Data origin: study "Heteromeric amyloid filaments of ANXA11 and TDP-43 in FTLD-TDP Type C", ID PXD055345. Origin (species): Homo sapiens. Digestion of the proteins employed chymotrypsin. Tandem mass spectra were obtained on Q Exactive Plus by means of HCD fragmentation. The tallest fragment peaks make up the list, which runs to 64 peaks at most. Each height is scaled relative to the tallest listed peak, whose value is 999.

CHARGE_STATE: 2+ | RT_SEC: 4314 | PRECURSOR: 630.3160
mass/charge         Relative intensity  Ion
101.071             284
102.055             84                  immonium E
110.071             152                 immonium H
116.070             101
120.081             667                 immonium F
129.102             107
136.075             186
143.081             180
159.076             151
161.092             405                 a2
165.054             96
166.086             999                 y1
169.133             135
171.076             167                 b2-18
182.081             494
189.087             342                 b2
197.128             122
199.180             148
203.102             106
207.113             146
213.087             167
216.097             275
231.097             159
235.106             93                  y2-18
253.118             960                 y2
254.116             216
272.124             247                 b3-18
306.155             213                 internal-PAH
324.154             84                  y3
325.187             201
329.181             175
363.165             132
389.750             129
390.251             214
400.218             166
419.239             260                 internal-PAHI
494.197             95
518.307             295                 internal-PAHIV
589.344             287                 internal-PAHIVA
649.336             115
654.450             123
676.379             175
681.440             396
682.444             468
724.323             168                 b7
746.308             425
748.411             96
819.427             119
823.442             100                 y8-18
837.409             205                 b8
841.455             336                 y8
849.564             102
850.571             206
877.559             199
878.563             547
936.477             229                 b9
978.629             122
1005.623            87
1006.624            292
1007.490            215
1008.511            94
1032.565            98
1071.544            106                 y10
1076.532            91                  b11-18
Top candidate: TSTEPAHIVASF - 0.99
Modifications: none; Molecular formula: C56H86N14O19; Explained intensity: 45%; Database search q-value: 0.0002; Order taken from the database: T1-S2, T3-E4, P5-H7